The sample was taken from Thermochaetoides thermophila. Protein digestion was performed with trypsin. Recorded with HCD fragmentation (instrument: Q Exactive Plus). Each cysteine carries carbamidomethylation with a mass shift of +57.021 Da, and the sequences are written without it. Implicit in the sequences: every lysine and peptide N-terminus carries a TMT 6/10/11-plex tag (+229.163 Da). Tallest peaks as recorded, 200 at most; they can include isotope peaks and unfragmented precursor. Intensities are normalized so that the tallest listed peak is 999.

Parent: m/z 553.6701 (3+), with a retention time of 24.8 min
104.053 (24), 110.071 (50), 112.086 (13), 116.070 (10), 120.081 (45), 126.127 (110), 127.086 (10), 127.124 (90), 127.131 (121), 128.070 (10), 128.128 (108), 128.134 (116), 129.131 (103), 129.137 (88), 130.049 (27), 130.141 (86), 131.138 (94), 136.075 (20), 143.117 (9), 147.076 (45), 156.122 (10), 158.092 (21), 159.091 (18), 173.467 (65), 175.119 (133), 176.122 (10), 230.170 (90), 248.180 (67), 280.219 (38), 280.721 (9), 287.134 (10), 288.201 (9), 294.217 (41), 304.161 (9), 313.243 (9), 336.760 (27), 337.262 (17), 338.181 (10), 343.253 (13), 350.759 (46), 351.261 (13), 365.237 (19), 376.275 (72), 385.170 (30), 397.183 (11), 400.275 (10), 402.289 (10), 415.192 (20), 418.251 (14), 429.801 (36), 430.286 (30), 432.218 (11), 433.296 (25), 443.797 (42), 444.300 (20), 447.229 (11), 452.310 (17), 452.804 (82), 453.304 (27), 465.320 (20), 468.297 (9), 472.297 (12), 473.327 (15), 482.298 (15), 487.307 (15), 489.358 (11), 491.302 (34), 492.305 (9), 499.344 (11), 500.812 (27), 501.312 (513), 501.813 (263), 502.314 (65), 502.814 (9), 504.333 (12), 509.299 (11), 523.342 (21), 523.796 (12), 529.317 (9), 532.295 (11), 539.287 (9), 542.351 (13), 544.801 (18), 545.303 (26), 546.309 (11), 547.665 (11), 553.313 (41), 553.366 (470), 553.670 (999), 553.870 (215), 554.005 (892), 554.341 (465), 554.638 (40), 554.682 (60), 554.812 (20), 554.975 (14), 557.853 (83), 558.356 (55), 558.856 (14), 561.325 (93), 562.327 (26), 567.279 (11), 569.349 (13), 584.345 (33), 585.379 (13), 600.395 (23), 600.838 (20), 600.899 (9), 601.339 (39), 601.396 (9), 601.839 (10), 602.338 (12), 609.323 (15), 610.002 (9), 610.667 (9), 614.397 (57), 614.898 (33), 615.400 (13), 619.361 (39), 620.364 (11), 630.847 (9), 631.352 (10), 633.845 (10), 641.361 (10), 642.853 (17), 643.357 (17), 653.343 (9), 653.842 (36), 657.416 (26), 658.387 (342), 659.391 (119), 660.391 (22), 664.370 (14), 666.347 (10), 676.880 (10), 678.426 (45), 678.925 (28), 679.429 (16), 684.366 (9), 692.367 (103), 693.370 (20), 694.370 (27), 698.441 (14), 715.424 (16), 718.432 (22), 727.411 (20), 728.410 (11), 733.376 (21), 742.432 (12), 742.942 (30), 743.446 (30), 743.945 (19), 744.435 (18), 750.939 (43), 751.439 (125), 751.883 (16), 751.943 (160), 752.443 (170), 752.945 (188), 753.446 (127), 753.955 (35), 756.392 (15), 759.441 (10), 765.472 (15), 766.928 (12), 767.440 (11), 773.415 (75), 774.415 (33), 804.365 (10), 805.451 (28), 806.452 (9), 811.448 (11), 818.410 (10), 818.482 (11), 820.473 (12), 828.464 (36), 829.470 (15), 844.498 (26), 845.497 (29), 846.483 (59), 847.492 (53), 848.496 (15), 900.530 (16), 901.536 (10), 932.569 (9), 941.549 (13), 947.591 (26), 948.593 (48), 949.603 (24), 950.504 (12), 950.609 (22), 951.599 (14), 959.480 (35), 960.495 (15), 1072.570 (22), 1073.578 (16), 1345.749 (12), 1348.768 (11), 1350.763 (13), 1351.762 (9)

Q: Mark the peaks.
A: {"175.119": "y1", "304.161": "y2", "432.218": "y3", "545.303": "y4", "658.387": "y5", "773.415": "y6", "959.480": "y7", "1072.570": "y8", "294.217": "b1²⁺", "350.759": "b2²⁺", "443.797": "b3²⁺", "501.312": "b4²⁺", "557.853": "b5²⁺", "614.397": "b6²⁺", "678.426": "b7²⁺", "742.942": "b8²⁺", "158.092": "y1-NH3", "287.134": "y2-NH3", "415.192": "y3-NH3", "641.361": "y5-NH3", "756.392": "y6-NH3", "547.665": "p-H2O³⁺", "553.670": "p³⁺", "112.086": "immonium R-NH3", "159.091": "immonium W", "230.170": "tag ion", "126.127": "reporter", "127.124": "reporter", "127.131": "reporter", "128.128": "reporter", "128.134": "reporter", "129.131": "reporter", "129.137": "reporter", "130.141": "reporter", "131.138": "reporter", "176.122": "y1+i", "351.261": "b2²⁺+i", "444.300": "b3²⁺+i", "501.813": "b4²⁺+i", "502.314": "b4²⁺+2i", "502.814": "b4²⁺+3i", "546.309": "y4+i", "554.005": "p³⁺+i", "554.341": "p³⁺+2i", "558.356": "b5²⁺+i", "558.856": "b5²⁺+2i", "614.898": "b6²⁺+i", "615.400": "b6²⁺+2i", "659.391": "y5+i", "660.391": "y5+2i", "678.925": "b7²⁺+i", "679.429": "b7²⁺+2i", "743.446": "b8²⁺+i", "743.945": "b8²⁺+2i", "774.415": "y6+i", "1073.578": "y8+i"}

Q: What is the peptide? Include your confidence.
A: KLWN[+0.9840]LIQER
Certainty: confident, 99%

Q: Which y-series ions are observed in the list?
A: y1, y2, y3, y4, y5, y6, y7 and y8.